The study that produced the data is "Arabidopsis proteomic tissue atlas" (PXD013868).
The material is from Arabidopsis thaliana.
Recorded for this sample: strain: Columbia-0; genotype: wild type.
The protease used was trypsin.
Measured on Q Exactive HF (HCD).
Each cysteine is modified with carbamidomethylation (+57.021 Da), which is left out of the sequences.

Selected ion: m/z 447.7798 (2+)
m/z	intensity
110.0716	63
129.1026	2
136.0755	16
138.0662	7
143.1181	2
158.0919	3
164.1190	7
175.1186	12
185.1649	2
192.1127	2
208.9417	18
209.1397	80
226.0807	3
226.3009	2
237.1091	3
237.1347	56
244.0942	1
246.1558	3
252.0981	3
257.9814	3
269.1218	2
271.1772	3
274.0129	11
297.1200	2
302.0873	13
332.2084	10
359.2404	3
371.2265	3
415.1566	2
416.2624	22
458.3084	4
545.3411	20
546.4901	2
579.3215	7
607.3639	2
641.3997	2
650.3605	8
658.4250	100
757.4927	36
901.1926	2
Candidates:
- HVISGILR (good)
- HVLSGLIR (speculative)
I/L variants: identical fragment masses.
Mods: none
Elemental formula: C40H71N13O10
Calculated mass: 893.5447 Da
Backbone bonds with an ion: 5 of 7
Fragment annotation for the first candidate:
- 658.4250: y6
- 209.1397: a2
- 110.0716: imm H
- 237.1347: b2
- 757.4927: y7
- 545.3411: y5
- 175.1186: y1
- 332.2084: b3-18
- 458.3084: y4
- 271.1772: y2-17
- 158.0919: y1-17
- 371.2265: internal-ISGI
- 641.3997: y6-17